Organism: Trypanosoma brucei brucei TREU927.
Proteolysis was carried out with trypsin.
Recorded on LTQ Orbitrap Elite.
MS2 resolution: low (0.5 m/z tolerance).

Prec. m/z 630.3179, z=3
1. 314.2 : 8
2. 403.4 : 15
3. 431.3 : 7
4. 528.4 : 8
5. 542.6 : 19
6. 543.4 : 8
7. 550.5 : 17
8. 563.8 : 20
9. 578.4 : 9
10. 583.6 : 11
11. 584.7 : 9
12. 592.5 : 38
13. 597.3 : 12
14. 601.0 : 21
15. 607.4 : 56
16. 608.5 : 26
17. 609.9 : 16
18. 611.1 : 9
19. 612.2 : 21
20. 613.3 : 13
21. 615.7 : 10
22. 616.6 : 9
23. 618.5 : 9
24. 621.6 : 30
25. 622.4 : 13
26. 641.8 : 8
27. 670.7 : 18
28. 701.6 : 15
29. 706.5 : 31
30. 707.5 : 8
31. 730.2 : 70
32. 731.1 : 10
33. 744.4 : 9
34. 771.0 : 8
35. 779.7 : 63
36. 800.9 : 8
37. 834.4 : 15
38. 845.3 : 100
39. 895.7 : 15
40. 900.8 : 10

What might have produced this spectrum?
VTMVGAMHDIQVGFLDR (99%)

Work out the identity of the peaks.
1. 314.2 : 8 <b3-H2O>
2. 403.4 : 15 <y3>
3. 431.3 : 7 <b4>
4. 528.4 : 8 <b10^2>
5. 542.6 : 19 <n/a>
6. 543.4 : 8 <n/a>
7. 550.5 : 17 <y4>
8. 563.8 : 20 <n/a>
9. 578.4 : 9 <n/a>
10. 583.6 : 11 <b11-H2O^2>
11. 584.7 : 9 <n/a>
12. 592.5 : 38 <b11^2>
13. 597.3 : 12 <n/a>
14. 601.0 : 21 <n/a>
15. 607.4 : 56 <y5>
16. 608.5 : 26 <y5 13C>
17. 609.9 : 16 <n/a>
18. 611.1 : 9 <n/a>
19. 612.2 : 21 <n/a>
20. 613.3 : 13 <n/a>
21. 615.7 : 10 <n/a>
22. 616.6 : 9 <n/a>
23. 618.5 : 9 <n/a>
24. 621.6 : 30 <n/a>
25. 622.4 : 13 <n/a>
26. 641.8 : 8 <b12^2>
27. 670.7 : 18 <b13^2>
28. 701.6 : 15 <y12^2>
29. 706.5 : 31 <y6>
30. 707.5 : 8 <y6 13C>
31. 730.2 : 70 <y13^2>
32. 731.1 : 10 <n/a>
33. 744.4 : 9 <n/a>
34. 771.0 : 8 <n/a>
35. 779.7 : 63 <y14^2>
36. 800.9 : 8 <n/a>
37. 834.4 : 15 <n/a>
38. 845.3 : 100 <y15^2>
39. 895.7 : 15 <y16^2>
40. 900.8 : 10 <n/a>

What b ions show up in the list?
b4, b10, b11, b12 and b13.

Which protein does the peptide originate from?
Uncharacterized protein Tb927.8.680, mitochondrial (Tb927.8.680, Q57YG2), residues 17 to 33.